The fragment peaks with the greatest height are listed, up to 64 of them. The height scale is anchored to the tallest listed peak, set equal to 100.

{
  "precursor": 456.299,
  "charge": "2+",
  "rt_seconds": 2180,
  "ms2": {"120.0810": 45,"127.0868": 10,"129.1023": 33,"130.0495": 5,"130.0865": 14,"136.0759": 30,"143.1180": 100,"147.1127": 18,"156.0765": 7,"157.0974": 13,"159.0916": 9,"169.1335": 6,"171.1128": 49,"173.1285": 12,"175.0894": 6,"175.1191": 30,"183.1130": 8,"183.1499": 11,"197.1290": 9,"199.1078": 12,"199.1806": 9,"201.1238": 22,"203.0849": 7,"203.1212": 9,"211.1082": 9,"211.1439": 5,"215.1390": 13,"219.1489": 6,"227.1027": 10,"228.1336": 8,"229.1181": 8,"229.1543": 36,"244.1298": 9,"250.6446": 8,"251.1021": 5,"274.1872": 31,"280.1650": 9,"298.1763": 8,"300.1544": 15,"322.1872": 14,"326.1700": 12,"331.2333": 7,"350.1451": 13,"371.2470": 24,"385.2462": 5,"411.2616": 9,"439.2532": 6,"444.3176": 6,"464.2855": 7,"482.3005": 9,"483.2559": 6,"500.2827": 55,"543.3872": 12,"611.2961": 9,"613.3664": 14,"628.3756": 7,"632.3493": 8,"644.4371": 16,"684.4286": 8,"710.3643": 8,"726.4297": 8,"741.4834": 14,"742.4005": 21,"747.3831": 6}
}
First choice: AVPTVLAIK
Confidence in the match: very strong
Formula: C43H78N10O11
Intensity explained: 35%
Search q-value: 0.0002
From protein: Thioredoxin, mitochondrial (Txn2, P97493)
Position in protein: 132-140
Protein's organism: Mus musculus
Observed mass: 910.583 Da
Order taken from the database: A1-V2, A7-I8
Peaks accounted for: {"a2": 143.1180, "b2": 171.1128, "y1-H2O": 129.1023, "y7++": 371.2470, "y1": 147.1127, "y6": 644.4371, "y7": 741.4834, "y1-NH3": 130.0865, "y5": 543.3872, "internal-PTVLA": 482.3005, "internal-PTVL": 411.2616, "internal-VPT-H2O": 280.1650, "internal-VPT": 298.1763, "y3": 331.2333, "y4": 444.3176, "internal-TVLA": 385.2462}

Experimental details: The sample under study is from Mus musculus. The sample: material: kidney mitochondrial membranes; genotype: Ndufs4 knockout (-/-); health: Leigh syndrome model; time: age 4-5 weeks. Protein digestion was performed with trypsin. Acquired on Q Exactive HF with HCD.